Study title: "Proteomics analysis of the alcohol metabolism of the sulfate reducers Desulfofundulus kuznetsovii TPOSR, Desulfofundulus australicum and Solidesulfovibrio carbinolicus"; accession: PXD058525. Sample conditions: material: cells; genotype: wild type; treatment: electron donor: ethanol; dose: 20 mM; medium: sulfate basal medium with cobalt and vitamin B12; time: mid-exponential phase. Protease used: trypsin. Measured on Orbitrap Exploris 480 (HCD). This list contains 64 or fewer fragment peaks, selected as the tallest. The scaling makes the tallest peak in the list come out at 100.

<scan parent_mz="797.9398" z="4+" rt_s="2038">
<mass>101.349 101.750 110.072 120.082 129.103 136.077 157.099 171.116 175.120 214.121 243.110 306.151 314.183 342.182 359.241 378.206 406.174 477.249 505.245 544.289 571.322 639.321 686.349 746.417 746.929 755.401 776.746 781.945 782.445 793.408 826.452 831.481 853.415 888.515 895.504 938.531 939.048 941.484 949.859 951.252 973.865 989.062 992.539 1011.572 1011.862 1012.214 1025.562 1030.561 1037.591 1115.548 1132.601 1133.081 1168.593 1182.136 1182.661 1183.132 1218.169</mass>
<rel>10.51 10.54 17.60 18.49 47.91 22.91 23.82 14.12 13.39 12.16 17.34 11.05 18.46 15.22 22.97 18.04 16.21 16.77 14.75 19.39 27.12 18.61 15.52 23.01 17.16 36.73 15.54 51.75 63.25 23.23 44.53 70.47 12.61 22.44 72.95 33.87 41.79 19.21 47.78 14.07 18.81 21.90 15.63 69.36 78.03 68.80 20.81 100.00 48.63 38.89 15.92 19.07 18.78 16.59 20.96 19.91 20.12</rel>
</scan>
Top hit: VGGGAYPERDLPTTLVALRPLADAPSPDALR
How sure: very strong
PTMs: none
Molecular formula: C141H230N40O44
Theoretical neutral mass: 3187.6990 Da
Error: +9.8 ppm
Backbone bonds with an ion: 17 of 30
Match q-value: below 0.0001
Labelled peaks: 129.10 -> a2 | 136.08 -> imm(Y) | 157.10 -> b2 | 171.12 -> internal-VA | 175.12 -> y1 | 214.12 -> b3 | 243.11 -> internal-GGGA | 314.18 -> a5 | 342.18 -> b5 | 359.24 -> y3 | 378.21 -> y7²⁺ | 477.25 -> a6 | 505.25 -> b6 | 571.32 -> y5 | 746.42 -> y14²⁺ | 755.40 -> y7 | 781.95 -> y15²⁺ | 782.45 -> y15²⁺ M+1 | 826.45 -> y8 | 831.48 -> y16²⁺ | 895.50 -> y25³⁺ | 938.53 -> y18²⁺ | 941.48 -> y9 | 949.86 -> y26³⁺ | 989.06 -> y19²⁺ | 992.54 -> y28³⁺ | 1030.56 -> y30³⁺ | 1037.59 -> y20²⁺ | 1115.55 -> b11 | 1182.14 -> b23²⁺